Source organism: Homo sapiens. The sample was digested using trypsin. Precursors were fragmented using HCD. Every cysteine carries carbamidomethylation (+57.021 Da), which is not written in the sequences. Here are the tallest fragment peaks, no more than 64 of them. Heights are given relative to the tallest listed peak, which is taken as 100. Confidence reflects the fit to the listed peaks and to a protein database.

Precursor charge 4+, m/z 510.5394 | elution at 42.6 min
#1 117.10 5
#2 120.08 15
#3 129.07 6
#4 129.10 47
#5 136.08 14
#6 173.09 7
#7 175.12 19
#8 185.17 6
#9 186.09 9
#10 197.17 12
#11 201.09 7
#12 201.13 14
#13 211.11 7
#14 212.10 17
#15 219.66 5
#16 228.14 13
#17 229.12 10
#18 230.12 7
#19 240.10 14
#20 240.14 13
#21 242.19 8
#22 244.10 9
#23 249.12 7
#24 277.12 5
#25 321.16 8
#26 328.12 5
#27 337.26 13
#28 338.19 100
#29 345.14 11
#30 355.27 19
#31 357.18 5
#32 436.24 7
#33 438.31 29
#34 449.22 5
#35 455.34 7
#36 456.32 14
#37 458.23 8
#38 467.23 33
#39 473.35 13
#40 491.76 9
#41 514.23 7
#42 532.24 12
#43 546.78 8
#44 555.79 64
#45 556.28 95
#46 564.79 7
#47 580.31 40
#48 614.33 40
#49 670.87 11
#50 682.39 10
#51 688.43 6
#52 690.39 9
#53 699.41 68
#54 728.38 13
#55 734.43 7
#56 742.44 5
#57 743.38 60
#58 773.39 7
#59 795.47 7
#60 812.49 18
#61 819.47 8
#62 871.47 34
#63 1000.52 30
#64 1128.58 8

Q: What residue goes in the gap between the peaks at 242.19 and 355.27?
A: Here the gap is 113.08, a match for leucine or isoleucine (L/I) with its residue mass of 113.08.

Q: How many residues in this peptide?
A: Its length is 16 residues.

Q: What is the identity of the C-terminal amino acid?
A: Residue: arginine (R).

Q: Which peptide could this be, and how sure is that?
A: KLLTQDLVQEKYLEYR [0.99]

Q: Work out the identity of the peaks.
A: 175.12 (y1); 338.19 (y2); 467.23 (y3); 580.31 (y4); 743.38 (y5); 871.47 (y6); 436.24 (y6 2+); 1000.52 (y7); 1128.58 (y8); 564.79 (y8 2+); 614.33 (y9 2+); 670.87 (y10 2+); 728.38 (y11 2+); 242.19 (b2); 355.27 (b3); 456.32 (b4); 699.41 (b6); 812.49 (b7); 321.16 (y2-NH3); 449.22 (y3-H2O); 491.76 (y7-H2O 2+); 555.79 (y8-H2O 2+); 556.28 (y8-NH3 2+); 337.26 (b3-H2O); 438.31 (b4-H2O); 219.66 (b4-H2O 2+); 682.39 (b6-NH3); 795.47 (b7-NH3); 201.13 (int. DL-CO); 212.10 (int. TQ-H2O); 228.14 (int. VQ); 229.12 (int. DL); 230.12 (int. TQ); 244.10 (int. QD); 345.14 (int. TQD); 357.18 (int. QDL); 458.23 (int. LTQD); 136.08 (imm(Y))

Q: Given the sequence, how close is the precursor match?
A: m/z (calc) = 510.5347; error = +9.1 ppm.

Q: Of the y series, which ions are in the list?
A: y1, y2, y3, y4, y5, y6, y7, y8, y9, y10 and y11.

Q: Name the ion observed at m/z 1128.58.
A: That's y8 at m/z 1128.58, in other words the last 8 residues (QEKYLEYR), charge 1+.

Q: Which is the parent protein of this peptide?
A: Melanoma-associated antigen 1 (MAGEA1, P43355), residues 237 to 252.